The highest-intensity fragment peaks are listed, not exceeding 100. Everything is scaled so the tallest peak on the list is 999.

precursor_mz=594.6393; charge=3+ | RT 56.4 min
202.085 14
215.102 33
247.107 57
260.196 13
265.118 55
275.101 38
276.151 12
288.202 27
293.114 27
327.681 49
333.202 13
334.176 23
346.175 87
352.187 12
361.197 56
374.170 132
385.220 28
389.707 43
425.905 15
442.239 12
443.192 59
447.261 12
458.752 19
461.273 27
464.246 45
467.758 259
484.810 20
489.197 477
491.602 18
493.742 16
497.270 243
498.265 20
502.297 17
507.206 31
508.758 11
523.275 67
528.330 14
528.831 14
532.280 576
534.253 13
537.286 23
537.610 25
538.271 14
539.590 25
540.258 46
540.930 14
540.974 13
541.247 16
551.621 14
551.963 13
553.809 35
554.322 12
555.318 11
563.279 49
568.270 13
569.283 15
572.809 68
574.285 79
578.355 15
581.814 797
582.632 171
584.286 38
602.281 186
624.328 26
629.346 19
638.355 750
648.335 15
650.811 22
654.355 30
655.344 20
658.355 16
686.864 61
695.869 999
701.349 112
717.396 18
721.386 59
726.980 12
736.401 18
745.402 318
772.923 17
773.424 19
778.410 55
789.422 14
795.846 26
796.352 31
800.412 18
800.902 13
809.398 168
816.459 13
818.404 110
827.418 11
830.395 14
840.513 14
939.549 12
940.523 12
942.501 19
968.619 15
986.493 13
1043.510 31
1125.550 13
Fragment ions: y4 (461.273); y5 (624.328); y6 (721.386); y6^2 (361.197); y7 (778.410); y7^2 (389.707); y8^2 (467.758); y9^2 (532.280); y10^2 (581.814); y11^2 (638.355); y12^2 (695.869); y12^3 (464.246); y13^2 (745.402); y13^3 (497.270); y14^3 (551.621); b2 (293.114); b4 (507.206); b14^2 (818.404); y9-18^2 (523.275); y10-18^2 (572.809); y11-18^2 (629.346); y12-18^2 (686.864); y13-18^2 (736.401); b2-18 (275.101); b3-18 (374.170); b4-18 (489.197); b5-18 (602.281); b6-18 (701.349); b7-18 (830.395); b8-18 (986.493); b9-18 (1043.510); b14-18^2 (809.398); a2 (265.118); VD internal (215.102); VER internal (385.220); VERG internal (442.239)
What it could be:
* EYVDLVERGPYGKQ(+0.98)K [95%]
PTMs: deamidation on Q14
Formula: C80H124N20O26
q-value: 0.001
Residues the ladder does not order: G12-Q14

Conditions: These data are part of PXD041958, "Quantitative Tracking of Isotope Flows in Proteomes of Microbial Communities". The study develops a proteomic stable isotope probing method that identifies and quantifies 15N incorporation into thousands of proteins from microbial community samples. It was validated with acid mine drainage biofilm standards of known 15N enrichment and then used to follow 15N flow from established into regrowing biofilms over time. These runs are repeat injections of one dynamic SIP sample at the first time point. Proteolytic enzyme: trypsin. MS instrument: LTQ Orbitrap Velos | fragmentation: CID.